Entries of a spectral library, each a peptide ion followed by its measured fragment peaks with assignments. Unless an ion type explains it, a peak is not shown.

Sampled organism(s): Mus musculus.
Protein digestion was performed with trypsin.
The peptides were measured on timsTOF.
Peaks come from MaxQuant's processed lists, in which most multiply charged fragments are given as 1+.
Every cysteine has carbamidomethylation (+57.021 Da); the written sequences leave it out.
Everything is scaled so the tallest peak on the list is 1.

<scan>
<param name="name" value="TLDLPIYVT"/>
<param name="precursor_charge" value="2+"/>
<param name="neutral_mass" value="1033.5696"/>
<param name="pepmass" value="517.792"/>
<mz>72.082 74.061 86.097 102.055 120.066 136.076 183.149 187.144 201.124 211.144 215.139 219.134 229.119 235.144 263.140 326.172 330.166 374.209 443.251 540.304</mz>
<intensity>0.73 0.10 1.00 0.05 0.17 0.36 0.08 0.17 0.08 0.10 0.07 0.07 0.03 0.04 0.04 0.03 0.10 0.08 0.04 0.06</intensity>
<ann>"immonium V" "a1" "immonium L/I" "y1-H2O" "y1" "immonium Y" "int(LP-CO)" "a2" "y2-H2O" "int(LP)" "b2" "y2" "int(LD)" "int(YV-CO)" "int(YV)" "int(DLP)" "b3" "int(PIY)" "b4" "b5"</ann>
</scan>
P(correct): 99%

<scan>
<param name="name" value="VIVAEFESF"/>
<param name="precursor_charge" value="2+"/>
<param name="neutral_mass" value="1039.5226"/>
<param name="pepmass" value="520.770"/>
<mz>166.086 185.164 213.159 235.107 253.118 300.154 312.227 348.156 364.150 413.241 447.223 512.306</mz>
<intensity>1.00 0.55 0.41 0.15 0.63 0.23 0.13 0.08 0.10 0.08 0.09 0.09</intensity>
<ann>"y1" "a2" "b2" "y2-H2O" "y2" "int(VAE)" "b3" "int(AEF)" "y3-H2O" "int(IVAE)" "int(VAEF)" "b5"</ann>
</scan>
P(correct): 99%

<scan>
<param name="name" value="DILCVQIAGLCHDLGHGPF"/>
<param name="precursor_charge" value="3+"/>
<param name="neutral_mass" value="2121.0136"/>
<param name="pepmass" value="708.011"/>
<mz>155.082 201.124 214.155 228.135 229.119 232.112 242.150 260.108 263.140 274.123 320.161 342.204 388.166 457.220 501.251 879.420 1209.551 1280.589 1393.672 1504.703 1620.806</mz>
<intensity>0.07 1.00 0.07 0.14 0.48 0.15 0.07 0.08 0.23 0.20 0.12 0.10 0.17 0.07 0.08 0.11 0.20 0.25 0.06 0.13 0.09</intensity>
<ann>"int(GP)" "a2" "int(QI-CO)" "int(VQ)" "b2" "int(CV-CO)" "int(QI)" "int(CV)" "y2" "int(LC)" "y3" "b3" "int(CVQ)" "y4" "int(LCVQ)" "y8" "y11" "y12" "y13" "y14-NH3" "y15"</ann>
</scan>
P(correct): 99%

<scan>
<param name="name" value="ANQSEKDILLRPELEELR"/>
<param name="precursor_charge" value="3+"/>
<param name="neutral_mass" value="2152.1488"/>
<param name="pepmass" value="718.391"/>
<mz>158.092 175.119 186.087 288.203 694.712 773.350 812.480 876.996 885.460 1380.826 1495.845 1840.019 1865.969 1951.058 1968.081</mz>
<intensity>0.17 0.33 0.29 0.44 0.20 0.13 0.25 0.18 0.21 0.48 0.51 1.00 0.28 0.68 0.38</intensity>
<ann>"a2" "y1" "b2" "y2" "y17+++" "b7" "y13++" "y14++" "y7" "y11" "y12" "y15" "b16" "y16-NH3" "y16"</ann>
</scan>
P(correct): 99%